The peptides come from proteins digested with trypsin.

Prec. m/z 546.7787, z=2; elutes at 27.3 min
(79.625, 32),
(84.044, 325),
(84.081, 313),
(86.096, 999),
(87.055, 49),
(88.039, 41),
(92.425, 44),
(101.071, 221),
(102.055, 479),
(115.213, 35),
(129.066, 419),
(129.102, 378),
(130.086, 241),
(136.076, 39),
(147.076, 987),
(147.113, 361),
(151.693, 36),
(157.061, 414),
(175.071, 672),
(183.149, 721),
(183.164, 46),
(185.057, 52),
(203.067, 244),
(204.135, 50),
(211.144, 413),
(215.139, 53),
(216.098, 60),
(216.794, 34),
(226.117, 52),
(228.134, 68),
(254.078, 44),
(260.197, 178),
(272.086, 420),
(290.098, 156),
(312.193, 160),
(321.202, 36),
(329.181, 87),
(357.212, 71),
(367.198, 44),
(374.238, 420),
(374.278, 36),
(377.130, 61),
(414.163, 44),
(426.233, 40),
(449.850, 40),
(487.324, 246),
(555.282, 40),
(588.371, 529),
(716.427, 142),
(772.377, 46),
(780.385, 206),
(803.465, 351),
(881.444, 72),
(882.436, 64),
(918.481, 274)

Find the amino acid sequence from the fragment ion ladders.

Converting the precursor at m/z 546.7787 (2+) to neutral mass gives 1091.543 Da.

y series from the C-terminal end, starting value H2O + H+ (19.018):
y1 147.113: +128.095 = K
y2 260.197: +113.084 = L/I
y3 374.238: +114.041 = N
y4 487.324: +113.086 = L/I
y5 588.371: +101.047 = T
y6 716.427: +128.056 = Q
y7 803.465: +87.038 = S
y8 918.481: +115.016 = D
Going from the last y ion to the whole peptide (MH+): 174.07 = a gap consistent with S + S

Start at 1.007 (a proton) and follow the b series from the N-terminus:
b2 175.071: +174.064 = a gap consistent with S + S
b3 290.098: +115.027 = D
b4 377.130: +87.032 = S

So far the sequence reads [174.064]DSQTLNLK, with masses in place of the unread parts. Mass does not tell L from I, so L stands for either.

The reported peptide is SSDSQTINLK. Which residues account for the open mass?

Gap 174.064 -> SS (174.064)
Peptide mass: 1091.546 Da (calculated).

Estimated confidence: 99%
Explained peaks: 84.044 -> imm Q-NH3, 84.081 -> imm K-NH3, 86.096 -> imm L/I, 87.055 -> imm N, 88.039 -> imm D, 101.071 -> imm Q, 129.102 -> y1-H2O, 130.086 -> y1-NH3, 147.076 -> a2, 147.113 -> y1, 157.061 -> b2-H2O, 175.071 -> b2, 185.057 -> internal SD-H2O, 203.067 -> internal SD, 215.139 -> internal TI, 216.098 -> internal SQ, 228.134 -> internal IN, 260.197 -> y2, 272.086 -> b3-H2O, 290.098 -> b3, 329.181 -> internal TIN, 357.212 -> y3-NH3, 374.238 -> y3, 377.130 -> b4, 487.324 -> y4, 588.371 -> y5, 716.427 -> y6, 803.465 -> y7, 918.481 -> y8